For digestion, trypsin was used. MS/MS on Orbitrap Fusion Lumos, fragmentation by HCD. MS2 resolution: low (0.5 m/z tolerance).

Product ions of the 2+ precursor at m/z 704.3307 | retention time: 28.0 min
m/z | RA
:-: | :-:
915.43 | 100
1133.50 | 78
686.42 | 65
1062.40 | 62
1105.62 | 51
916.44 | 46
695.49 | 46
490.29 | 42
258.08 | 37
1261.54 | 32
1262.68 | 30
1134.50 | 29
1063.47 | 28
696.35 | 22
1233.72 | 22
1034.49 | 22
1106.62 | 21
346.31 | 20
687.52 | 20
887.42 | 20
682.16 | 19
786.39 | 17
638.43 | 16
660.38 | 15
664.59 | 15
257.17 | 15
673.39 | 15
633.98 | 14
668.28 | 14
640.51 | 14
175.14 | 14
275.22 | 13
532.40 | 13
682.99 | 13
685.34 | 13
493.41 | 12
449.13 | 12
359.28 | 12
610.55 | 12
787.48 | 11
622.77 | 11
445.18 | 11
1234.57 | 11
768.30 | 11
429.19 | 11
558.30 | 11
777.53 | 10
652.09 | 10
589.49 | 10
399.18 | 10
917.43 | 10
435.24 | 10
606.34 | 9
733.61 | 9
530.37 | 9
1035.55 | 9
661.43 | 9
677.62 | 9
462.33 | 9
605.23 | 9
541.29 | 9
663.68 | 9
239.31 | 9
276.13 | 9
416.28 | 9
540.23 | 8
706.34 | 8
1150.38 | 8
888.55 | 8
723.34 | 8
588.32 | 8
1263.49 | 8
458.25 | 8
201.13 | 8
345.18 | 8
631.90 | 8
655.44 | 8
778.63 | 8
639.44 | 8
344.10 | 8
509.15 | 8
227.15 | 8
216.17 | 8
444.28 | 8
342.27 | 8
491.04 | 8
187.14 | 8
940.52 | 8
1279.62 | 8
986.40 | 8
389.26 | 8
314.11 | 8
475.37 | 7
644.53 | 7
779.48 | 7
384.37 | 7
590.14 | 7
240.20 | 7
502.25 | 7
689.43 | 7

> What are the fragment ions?
a2 216.17
b2-NH3 227.15
y2-H2O 257.17
y2 275.22
b3-NH3 342.27
y3 346.31
b3 359.28
y4-H2O 475.37
y4 493.41
b5-NH3 668.28
b5 685.34
p-H2O++ 695.49
y6-NH3 706.34
y6 723.34
b6-H2O 768.30
b6 786.39
a7 887.42
b7 915.43
b7 13C 916.44
a8 1034.49
b8 1062.40
b8 13C 1063.47
b9 1133.50
b9 13C 1134.50
b10 1261.54
b10 13C 1262.68

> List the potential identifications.
SRDYYTEFAQK [0.99]

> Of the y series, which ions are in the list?
y2, y3, y4 and y6.